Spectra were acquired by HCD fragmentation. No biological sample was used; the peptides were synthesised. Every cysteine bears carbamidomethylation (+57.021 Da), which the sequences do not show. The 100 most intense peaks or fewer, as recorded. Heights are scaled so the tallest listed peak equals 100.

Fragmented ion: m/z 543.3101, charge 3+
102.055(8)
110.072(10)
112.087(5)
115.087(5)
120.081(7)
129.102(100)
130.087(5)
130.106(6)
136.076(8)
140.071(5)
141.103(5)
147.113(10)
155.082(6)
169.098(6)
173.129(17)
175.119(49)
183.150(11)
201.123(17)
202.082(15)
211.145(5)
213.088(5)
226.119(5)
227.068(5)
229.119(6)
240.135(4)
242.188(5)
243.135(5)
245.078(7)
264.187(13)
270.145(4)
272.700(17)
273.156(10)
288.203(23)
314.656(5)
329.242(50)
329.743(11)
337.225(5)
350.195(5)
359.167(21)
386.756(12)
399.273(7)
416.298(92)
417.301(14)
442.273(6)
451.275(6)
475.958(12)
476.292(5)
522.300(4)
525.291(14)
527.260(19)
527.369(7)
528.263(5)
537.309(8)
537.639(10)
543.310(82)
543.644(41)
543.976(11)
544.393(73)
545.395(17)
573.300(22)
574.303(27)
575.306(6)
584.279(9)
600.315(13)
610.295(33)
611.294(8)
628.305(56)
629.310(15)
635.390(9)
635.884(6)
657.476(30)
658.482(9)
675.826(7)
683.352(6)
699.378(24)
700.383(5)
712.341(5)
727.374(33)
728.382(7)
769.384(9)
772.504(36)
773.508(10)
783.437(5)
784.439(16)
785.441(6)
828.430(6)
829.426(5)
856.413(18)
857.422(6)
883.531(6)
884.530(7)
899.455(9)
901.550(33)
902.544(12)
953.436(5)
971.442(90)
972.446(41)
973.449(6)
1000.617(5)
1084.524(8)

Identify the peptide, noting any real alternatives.
- SDRPATVEDLKKLR: near certain, 99%

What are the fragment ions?
416.298 (y3) | 971.442 (b9) | 543.310 (p^3) | 628.305 (b6) | 329.242 (y5^2) | 175.119 (y1) | 972.446 (b9 isotope) | 543.644 (p^3 isotope) | 772.504 (y6) | 727.374 (b7) | 610.295 (b6-H2O) | 901.550 (y7) | 657.476 (y5) | 699.378 (a7) | 288.203 (y2) | 359.167 (b3) | 527.260 (b5) | 856.413 (b8) | 201.123 (internal TV) | 272.700 (y4^2) | 173.129 (internal TV-CO) | 629.310 (b6 isotope) | 417.301 (y3 isotope) | 264.187 (y4-NH3^2) | 600.315 (a6) | 475.958 (y12^3) | 386.756 (y6^2) | 329.743 (y5^2 isotope) | 543.976 (p^3 2nd isotope) | 773.508 (y6 isotope) | 537.639 (p-NH3^3) | 658.482 (y5 isotope) | 102.055 (imm E) | 1084.524 (b10) | 537.309 (p-H2O^3) | 611.294 (b6-H2O isotope) | 399.273 (y3-NH3) | 245.078 (internal ED) | 884.530 (y7-NH3) | 728.382 (b7 isotope) | 527.369 (y4-NH3) | 451.275 (y7^2) | 973.449 (b9 2nd isotope) | 442.273 (y7-H2O^2) | 857.422 (b8 isotope) | 169.098 (internal PA) | 883.531 (y7-H2O) | 229.119 (internal VE) | 242.188 (internal LK) | 476.292 (y12^3 isotope) | 700.383 (a7 isotope) | 528.263 (b5 isotope) | 141.103 (internal PA-CO) | 314.656 (b6^2) | 1000.617 (y8) | 953.436 (b9-H2O) | 227.068 (internal ED-H2O) | 112.087 (imm R-NH3) | 270.145 (internal PAT)